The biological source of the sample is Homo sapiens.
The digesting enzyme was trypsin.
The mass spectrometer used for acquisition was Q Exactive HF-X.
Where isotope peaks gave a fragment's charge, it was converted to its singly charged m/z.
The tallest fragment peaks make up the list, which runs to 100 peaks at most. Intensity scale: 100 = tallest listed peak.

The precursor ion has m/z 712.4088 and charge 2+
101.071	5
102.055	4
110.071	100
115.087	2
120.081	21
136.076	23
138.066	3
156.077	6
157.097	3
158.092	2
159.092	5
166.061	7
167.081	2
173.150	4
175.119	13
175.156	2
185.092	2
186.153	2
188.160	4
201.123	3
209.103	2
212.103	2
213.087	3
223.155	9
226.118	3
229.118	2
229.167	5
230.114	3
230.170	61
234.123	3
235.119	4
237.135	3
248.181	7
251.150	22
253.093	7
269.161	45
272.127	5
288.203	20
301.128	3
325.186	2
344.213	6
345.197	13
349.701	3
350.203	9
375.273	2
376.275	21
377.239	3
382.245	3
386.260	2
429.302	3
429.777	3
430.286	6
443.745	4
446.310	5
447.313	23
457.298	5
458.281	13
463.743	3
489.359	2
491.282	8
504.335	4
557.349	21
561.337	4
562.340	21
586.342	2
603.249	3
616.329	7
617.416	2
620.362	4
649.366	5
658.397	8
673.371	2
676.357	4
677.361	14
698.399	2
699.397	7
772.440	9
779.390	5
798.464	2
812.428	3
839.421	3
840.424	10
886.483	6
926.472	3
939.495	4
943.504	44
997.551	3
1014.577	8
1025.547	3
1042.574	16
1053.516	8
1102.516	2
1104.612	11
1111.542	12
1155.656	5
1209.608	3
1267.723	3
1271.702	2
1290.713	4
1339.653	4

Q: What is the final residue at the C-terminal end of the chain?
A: Leucine or isoleucine, i.e. L/I.

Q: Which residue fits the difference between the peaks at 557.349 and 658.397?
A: A residue mass of 101.048, that of threonine (T), matches the observed gap of 101.048.

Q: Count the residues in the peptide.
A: Residues: 11.

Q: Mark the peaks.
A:
- 110.071: imm(H)
- 230.170: intact tag
- 251.150: y2-H2O
- 269.161: y2
- 345.197: b1
- 382.245: y3
- 430.286: a2
- 458.281: b2
- 557.349: b3
- 658.397: b4
- 772.440: b5
- 886.483: b6
- 926.472: b7-NH3
- 943.504: b7
- 1014.577: a8
- 1025.547: b8-NH3
- 1042.574: b8
- 1155.656: b9

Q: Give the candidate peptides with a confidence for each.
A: [TMT6plex]-DIVTNNGVIHL [near certain]

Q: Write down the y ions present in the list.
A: y2 and y3.

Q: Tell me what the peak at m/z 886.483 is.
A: That peak, m/z 886.483, is b6: the first 6 residues (DIVTNN), charge 1+.

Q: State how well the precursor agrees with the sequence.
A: Error -0.2 ppm vs. calculated m/z 712.4090.